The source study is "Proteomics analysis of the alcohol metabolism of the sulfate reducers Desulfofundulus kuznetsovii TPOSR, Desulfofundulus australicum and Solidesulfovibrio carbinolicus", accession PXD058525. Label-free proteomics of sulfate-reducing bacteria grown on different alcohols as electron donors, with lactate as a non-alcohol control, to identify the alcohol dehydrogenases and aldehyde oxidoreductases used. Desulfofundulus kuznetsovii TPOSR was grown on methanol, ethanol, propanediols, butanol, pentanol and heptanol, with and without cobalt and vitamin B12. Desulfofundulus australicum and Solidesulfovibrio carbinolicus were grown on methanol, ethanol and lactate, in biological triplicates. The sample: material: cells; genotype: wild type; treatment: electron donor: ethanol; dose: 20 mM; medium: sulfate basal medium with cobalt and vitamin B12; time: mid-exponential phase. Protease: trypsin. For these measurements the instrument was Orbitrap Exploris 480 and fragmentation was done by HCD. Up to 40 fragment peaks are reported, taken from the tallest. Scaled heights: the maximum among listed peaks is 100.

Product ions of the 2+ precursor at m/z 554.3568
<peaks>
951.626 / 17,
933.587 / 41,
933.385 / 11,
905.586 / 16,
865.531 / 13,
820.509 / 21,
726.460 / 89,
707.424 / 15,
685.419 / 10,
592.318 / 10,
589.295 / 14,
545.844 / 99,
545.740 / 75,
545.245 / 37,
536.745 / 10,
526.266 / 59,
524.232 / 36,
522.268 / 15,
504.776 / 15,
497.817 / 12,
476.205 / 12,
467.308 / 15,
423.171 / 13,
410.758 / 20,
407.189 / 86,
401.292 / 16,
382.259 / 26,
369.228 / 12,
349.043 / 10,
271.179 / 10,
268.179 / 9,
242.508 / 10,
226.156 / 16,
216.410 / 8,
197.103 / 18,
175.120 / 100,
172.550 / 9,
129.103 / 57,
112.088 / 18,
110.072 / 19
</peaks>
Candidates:
  PKRPVEILR (high, 98%)
Modifications: none | Molecular formula: C50H90N16O12 | Mass error: +6.0 ppm | Intensity explained: 44% | Backbone bonds with an ion: 5 of 8 | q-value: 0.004 | Observed mass: 1106.699 Da | Peptide ends: one end was not made by the enzyme | Order not fixed by the main ion series: P1-K2, P4-E6
Identified fragments: 112.088 = imm. R-NH3; 175.120 = y1; 226.156 = b2; 271.179 = y2-NH3; 382.259 = b3; 401.292 = y3; 410.758 = b7++; 545.844 = p-NH3++; 707.424 = b6; 726.460 = y6; 820.509 = b7; 865.531 = y7-NH3; 933.587 = b8